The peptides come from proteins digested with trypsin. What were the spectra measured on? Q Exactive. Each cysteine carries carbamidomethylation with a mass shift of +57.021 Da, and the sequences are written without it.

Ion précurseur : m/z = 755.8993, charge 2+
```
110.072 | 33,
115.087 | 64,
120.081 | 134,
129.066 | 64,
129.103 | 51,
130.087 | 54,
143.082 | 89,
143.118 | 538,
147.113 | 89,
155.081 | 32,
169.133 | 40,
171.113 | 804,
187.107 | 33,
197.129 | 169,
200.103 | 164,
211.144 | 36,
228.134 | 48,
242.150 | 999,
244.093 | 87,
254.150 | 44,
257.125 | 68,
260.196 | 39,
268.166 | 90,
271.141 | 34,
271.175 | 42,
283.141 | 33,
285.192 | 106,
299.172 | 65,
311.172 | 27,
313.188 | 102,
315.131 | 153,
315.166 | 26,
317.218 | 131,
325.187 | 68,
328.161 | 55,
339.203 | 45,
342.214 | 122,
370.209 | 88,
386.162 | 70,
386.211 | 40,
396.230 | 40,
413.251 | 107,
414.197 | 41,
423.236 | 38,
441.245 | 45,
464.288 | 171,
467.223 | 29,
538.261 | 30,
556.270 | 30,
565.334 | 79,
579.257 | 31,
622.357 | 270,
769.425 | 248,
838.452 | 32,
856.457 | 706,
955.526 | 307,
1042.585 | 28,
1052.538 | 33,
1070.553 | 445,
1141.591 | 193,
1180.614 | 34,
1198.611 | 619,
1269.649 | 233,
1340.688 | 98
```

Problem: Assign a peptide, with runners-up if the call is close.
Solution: GLAAGADVSFGTFGLK
Certainty: 99%
Other contenders: -

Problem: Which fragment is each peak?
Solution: {"AA-28 internal": 115.087, "immonium F": 120.081, "AG internal": 129.066, "y1-18": 129.103, "y1-17": 130.087, "AA internal": 143.082, "a2": 143.118, "y1": 147.113, "b2": 171.113, "VS internal": 187.107, "AAG internal": 200.103, "b3": 242.150, "GAD internal": 244.093, "y2": 260.196, "AAGA internal": 271.141, "a4": 285.192, "b4": 313.188, "AGAD internal": 315.131, "y3": 317.218, "a5": 342.214, "b5": 370.209, "a6": 413.251, "b6-18": 423.236, "b6": 441.245, "y4": 464.288, "b7-18": 538.261, "b7": 556.270, "y5": 565.334, "y6": 622.357, "y7": 769.425, "y8-18": 838.452, "y8": 856.457, "y9": 955.526, "y10-18": 1052.538, "y10": 1070.553, "y11": 1141.591, "y12": 1198.611, "y13": 1269.649, "y14": 1340.688}

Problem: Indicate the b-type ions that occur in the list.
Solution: b2, b3, b4, b5, b6 and b7.

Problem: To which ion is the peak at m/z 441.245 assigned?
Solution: The ion b6 gives the peak at m/z 441.245; it corresponds to the first 6 residues (GLAAGA), charge 1+.

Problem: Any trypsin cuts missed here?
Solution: Zero.